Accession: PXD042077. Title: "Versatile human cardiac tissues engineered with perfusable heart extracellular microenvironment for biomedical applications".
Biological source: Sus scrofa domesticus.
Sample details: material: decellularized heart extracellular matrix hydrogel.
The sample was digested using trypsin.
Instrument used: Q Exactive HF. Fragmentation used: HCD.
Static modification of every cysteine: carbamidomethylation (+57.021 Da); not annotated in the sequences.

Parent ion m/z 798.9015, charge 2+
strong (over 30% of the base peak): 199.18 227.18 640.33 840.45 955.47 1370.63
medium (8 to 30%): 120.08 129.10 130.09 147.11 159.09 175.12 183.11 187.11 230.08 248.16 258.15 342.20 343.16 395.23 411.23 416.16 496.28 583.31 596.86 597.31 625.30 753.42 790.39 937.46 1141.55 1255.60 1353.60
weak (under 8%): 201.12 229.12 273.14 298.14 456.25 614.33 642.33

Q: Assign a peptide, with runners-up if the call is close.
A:
1. LLDNWDSLGSTFTK | almost certain, 99%

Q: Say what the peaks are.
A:
199.18  a2
955.47  y9
640.33  y6
840.45  y8
1370.63  y12
227.18  b2
1141.55  y10
159.09  immonium W
753.42  y7
248.16  y2
395.23  y3
1255.60  y11
342.20  b3
583.31  y5
496.28  y4
147.11  y1
129.10  y1-18
120.08  immonium F
258.15  internal-SLG
343.16  internal-LDN
230.08  internal-DN
416.16  internal-DNW
790.39  precursor-17(2+)
1353.60  y12-17
183.11  internal-SL-18
937.46  y9-18
625.30  b5-17
130.09  y1-17
201.12  internal-SL
614.33  a5
456.25  b4
642.33  b5
229.12  internal-LD